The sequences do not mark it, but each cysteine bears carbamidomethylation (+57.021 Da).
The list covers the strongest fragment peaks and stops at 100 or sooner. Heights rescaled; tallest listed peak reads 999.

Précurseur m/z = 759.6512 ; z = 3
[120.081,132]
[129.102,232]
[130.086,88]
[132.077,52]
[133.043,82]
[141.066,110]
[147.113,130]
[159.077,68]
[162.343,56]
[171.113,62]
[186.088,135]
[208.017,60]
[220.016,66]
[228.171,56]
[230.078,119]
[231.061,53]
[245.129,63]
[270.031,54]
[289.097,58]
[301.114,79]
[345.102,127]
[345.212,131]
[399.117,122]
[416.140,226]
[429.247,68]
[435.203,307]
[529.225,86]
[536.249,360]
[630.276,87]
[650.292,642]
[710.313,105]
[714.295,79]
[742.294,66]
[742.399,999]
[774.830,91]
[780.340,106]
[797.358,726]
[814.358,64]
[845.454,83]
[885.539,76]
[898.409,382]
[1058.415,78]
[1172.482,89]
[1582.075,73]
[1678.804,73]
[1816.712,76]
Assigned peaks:
| m/z | ion |
|---|---|
| 147.113 | y1 |
| 435.203 | y3 |
| 536.249 | y4 |
| 650.292 | y5 |
| 797.358 | y6 |
| 898.409 | y7 |
| 1172.482 | y9 |
| 186.088 | b2 |
| 301.114 | b3 |
| 416.140 | b4 |
| 529.225 | b5 |
| 630.276 | b6 |
| 129.102 | y1-H2O |
| 130.086 | y1-NH3 |
| 780.340 | y6-NH3 |
| 399.117 | b4-NH3 |
| 714.295 | b7-NH3 |
| 814.358 | b8-H2O |
| 141.066 | int TG-H2O |
| 159.077 | int TG |
| 230.078 | int ND |
| 231.061 | int DD |
| 289.097 | int CQ |
| 345.102 | int NDD |
| 120.081 | imm(F) |
| 133.043 | imm(C(cam)) |
Shortlist:
1. ANDDLTTTGTDNCTFNTCQK (very strong, 99%)
Mods: only the fixed ones; Monoisotopic mass: 2275.9321 Da; Precursor mass error: -0.2 ppm; Intensity explained: 66%; Cleavages seen: 12 of 19; Protein: Dihydropyrimidinase (DPYS, Q14117); Position in protein: 316-335

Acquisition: The material is from Homo sapiens. Precursors were fragmented using HCD.